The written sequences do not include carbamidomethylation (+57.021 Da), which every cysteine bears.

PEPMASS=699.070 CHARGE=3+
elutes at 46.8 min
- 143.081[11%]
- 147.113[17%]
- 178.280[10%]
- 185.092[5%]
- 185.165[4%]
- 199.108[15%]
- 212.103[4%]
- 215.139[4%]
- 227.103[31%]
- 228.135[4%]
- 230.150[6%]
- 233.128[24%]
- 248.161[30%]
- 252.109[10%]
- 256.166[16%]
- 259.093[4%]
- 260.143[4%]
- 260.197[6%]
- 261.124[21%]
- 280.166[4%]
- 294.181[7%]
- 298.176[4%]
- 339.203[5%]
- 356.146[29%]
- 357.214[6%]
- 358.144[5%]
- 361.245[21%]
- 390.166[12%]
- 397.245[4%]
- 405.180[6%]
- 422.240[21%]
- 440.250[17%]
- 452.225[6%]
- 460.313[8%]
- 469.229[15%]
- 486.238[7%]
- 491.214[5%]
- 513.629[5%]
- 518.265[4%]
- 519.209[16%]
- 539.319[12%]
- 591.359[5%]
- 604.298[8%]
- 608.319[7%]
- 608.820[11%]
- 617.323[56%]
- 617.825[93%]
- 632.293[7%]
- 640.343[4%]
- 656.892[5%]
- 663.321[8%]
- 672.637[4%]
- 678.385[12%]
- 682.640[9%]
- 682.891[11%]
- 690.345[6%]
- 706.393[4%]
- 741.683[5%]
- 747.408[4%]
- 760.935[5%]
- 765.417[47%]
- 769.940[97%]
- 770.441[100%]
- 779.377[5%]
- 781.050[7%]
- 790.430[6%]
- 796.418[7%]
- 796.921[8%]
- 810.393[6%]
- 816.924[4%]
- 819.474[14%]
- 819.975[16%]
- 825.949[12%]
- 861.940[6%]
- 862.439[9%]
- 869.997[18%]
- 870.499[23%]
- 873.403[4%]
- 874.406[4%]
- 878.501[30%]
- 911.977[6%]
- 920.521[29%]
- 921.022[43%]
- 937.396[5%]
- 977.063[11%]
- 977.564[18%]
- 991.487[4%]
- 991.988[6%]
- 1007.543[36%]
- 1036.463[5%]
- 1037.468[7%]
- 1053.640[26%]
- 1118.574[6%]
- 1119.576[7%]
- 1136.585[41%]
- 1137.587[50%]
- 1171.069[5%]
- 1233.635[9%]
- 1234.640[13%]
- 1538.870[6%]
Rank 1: [Carbamyl]-VLTTVPEMKPQGLRIEIK (confidence 0.80)
Precursor neutral mass: 2094.188 Da
Identified fragments: 147.11 is y1; 260.20 is y2; 1053.64 is y9; 656.89 is y11++; 1538.87 is y13; 769.94 is y13++; 819.47 is y14++; 870.00 is y15++; 920.52 is y16++; 977.06 is y17++; 143.08 is b1; 256.17 is b2; 357.21 is b3; 760.94 is y13-H2O++; 339.20 is b3-H2O; 440.25 is b4-H2O; 539.32 is b5-H2O; 765.42 is b7-H2O; 280.17 is internal TVP-H2O; 298.18 is internal TVP; 358.14 is internal PEM; 486.24 is internal PEMK; 770.44 is y13++ iso1; 819.98 is y14++ iso1; 870.50 is y15++ iso1; 921.02 is y16++ iso1; 977.56 is y17++ iso1

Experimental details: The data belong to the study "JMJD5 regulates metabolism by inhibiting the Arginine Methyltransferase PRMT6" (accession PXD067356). The study covers Homo sapiens and Mus musculus. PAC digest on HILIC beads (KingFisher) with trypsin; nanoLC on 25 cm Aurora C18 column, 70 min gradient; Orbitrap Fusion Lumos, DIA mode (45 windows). Recorded for this sample: genotype: JMJD5 catalytically dead mutant. Digested with trypsin. Instrument = Orbitrap Fusion Lumos; fragmentation = HCD.